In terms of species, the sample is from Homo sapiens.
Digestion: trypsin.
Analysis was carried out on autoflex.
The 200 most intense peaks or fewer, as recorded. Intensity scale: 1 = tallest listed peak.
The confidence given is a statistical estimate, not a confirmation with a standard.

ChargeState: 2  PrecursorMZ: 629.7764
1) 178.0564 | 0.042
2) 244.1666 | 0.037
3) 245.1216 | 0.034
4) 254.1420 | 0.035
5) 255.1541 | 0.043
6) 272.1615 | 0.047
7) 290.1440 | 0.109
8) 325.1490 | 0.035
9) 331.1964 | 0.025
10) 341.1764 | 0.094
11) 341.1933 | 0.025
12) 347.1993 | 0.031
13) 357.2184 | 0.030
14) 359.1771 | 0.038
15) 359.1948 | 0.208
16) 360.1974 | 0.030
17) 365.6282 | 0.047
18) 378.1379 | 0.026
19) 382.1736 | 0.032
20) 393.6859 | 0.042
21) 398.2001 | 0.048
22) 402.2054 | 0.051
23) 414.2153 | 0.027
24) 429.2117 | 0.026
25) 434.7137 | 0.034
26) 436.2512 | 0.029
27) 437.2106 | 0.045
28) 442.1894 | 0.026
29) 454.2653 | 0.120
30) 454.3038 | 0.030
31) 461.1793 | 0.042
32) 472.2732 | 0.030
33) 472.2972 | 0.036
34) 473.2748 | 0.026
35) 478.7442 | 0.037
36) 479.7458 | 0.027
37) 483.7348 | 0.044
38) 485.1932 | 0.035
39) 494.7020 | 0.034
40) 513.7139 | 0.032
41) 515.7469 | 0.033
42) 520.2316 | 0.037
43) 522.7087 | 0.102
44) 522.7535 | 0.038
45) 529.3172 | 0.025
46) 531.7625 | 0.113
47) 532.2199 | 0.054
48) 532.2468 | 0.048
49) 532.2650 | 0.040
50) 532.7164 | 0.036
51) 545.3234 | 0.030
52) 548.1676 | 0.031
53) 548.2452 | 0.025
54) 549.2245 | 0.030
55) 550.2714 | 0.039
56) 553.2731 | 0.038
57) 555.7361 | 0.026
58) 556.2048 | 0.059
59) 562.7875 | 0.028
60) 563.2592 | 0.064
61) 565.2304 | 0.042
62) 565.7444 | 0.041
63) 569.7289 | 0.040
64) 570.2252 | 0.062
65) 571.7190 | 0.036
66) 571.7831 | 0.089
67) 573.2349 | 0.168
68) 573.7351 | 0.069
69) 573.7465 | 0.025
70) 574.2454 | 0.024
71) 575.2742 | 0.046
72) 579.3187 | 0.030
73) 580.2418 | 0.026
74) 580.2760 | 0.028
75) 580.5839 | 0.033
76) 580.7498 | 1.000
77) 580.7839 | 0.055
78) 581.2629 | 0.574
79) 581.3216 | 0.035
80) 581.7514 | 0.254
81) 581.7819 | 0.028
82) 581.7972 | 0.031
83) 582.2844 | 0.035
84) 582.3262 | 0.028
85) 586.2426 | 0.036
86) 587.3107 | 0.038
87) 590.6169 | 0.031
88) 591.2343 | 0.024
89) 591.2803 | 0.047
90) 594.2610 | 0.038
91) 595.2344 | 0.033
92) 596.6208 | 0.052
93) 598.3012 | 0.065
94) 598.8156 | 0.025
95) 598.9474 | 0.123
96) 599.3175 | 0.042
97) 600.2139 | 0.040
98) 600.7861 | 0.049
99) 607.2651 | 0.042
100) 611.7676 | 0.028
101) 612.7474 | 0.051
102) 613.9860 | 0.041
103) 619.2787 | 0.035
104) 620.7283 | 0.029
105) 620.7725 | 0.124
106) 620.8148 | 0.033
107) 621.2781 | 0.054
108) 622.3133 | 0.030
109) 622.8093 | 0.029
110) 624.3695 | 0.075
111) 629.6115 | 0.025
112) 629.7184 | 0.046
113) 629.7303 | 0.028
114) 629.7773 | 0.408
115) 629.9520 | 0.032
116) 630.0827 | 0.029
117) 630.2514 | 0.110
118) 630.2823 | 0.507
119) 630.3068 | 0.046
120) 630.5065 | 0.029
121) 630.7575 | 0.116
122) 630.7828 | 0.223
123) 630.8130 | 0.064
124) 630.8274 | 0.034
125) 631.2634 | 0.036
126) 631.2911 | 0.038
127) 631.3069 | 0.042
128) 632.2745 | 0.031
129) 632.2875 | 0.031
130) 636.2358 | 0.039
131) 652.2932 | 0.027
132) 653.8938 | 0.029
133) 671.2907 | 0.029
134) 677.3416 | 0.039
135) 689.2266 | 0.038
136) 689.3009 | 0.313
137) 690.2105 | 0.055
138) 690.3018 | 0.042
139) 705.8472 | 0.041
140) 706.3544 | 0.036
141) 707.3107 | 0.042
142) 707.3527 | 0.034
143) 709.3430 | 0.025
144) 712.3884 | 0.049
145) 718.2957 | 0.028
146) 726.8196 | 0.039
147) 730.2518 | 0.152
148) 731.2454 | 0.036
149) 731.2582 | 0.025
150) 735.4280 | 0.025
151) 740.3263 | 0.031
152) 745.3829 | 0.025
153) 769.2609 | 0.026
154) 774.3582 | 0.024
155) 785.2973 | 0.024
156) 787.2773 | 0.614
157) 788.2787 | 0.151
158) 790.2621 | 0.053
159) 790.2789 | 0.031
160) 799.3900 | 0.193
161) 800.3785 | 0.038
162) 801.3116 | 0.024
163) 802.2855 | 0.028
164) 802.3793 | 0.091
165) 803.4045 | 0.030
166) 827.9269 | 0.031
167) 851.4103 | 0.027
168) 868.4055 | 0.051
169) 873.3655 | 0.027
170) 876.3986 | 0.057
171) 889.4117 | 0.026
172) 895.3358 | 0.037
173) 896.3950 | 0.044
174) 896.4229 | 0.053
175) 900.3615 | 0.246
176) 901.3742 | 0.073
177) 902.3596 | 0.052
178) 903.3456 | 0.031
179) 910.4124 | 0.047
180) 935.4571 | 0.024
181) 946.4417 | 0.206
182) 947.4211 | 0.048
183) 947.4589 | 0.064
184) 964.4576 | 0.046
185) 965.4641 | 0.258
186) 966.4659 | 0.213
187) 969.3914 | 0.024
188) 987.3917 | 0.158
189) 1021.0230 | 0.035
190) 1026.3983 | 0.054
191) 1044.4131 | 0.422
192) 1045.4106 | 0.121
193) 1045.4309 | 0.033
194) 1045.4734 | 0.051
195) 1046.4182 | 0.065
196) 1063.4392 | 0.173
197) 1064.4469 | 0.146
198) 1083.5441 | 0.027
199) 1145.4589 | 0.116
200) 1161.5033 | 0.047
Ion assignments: 787.2773: y6; 1044.4131: y9; 629.7773: prec++; 689.3009: y6-H3PO4; 900.3615: y7; 359.1948: b4; 946.4417: y9-H3PO4; 573.2349: y10++; 987.3917: y8; 730.2518: y5; 788.2787: y6 M+1; 620.7725: prec-H2O++; 1045.4106: y9 M+1; 454.2653: b5-H2O; 1145.4589: y10; 290.1440: y2; 522.7087: y9++; 341.1764: b4-H2O; 802.3793: y7-H3PO4; 573.7351: y10++ M+1; 1046.4182: y9 M+2; 570.2252: y4; 580.7839: prec-H3PO4++; 1026.3983: y9-H2O; 621.2781: prec-H2O++ M+1; 365.6282: y5++; 272.1615: b3; 690.3018: y6-H3PO4 M+1; 244.1666: a3; 485.1932: y8-H2O++; 632.2745: y5-H3PO4; 360.1974: b4 M+1; 472.2732: b5; 769.2609: y6-H2O; 889.4117: y8-H3PO4; 331.1964: a4; 731.2582: y5 M+1
Match: LTGSLGC(cam)S(ph)IDR [99%]
Molecular formula: C47H84N15O21PS
Mass error: -3.3 ppm
Matched intensity: 33%
Cleavages seen: 8 of 10
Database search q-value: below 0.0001
Protein match: Lysosomal-trafficking regulator (LYST, Q99698)
Location: 2121-2131
Species: Homo sapiens
Order not fixed by the main ion series: S8-I9, D10-R11